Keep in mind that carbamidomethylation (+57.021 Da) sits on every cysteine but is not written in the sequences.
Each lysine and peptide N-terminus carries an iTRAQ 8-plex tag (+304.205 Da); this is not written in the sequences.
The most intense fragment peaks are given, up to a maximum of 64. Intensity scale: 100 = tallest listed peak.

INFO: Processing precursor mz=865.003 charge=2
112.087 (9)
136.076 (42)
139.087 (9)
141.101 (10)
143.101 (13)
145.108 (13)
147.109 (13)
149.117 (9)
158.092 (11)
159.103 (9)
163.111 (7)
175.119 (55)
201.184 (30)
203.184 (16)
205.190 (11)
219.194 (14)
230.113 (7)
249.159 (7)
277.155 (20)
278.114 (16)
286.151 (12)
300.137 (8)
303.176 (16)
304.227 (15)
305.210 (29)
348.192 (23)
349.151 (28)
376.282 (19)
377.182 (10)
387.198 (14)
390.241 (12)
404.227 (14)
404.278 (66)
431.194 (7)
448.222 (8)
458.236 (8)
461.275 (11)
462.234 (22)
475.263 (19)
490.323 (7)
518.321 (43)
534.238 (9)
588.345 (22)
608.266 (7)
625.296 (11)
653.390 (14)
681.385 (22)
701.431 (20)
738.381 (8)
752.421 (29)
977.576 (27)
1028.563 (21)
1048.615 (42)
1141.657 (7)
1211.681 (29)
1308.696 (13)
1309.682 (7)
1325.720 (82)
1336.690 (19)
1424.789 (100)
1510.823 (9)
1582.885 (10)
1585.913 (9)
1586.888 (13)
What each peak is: 1325.72 y12; 404.28 b1; 175.12 y1; 518.32 b2; 1048.62 y10; 136.08 imm Y; 752.42 b4; 305.21 whole tag; 1211.68 y11; 349.15 int(NYA); 977.58 y9; 348.19 int(YAL); 588.35 y6; 681.39 b3; 462.23 int(NYAL); 1028.56 b6; 277.16 int(LY); 701.43 y7; 376.28 a1; 475.26 y5; 278.11 int(NY); 303.18 y3; 653.39 a3; 404.23 y4; 387.20 y4-NH3; 1308.70 y12-NH3; 390.24 int(LYL); 286.15 y3-NH3; 158.09 y1-NH3; 461.28 int(ALYL); 112.09 imm R-NH3; 458.24 y5-NH3; 490.32 a2; 1141.66 b7; 249.16 int(LY-CO); 230.11 int(ATG)
Peptide call: VNYALYLLATGAR (confident)
Chemical formula: C73[13C]7H129N20[15N]O21 | Monoisotopic mass: 1727.9877 Da | Bond coverage: 10 of 12 | Observed mass: 1727.991 Da | Order not fixed by the main ion series: L5-Y6, G11-A12

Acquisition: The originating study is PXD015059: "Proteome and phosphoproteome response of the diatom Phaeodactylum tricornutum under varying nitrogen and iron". The sample analysed here came from Phaeodactylum tricornutum. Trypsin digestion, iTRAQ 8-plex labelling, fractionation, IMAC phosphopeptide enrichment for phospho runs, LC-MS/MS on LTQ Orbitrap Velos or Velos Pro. Sample details: material: cells. The sample was digested using trypsin. The experiment used LTQ Orbitrap Velos as its mass spectrometer.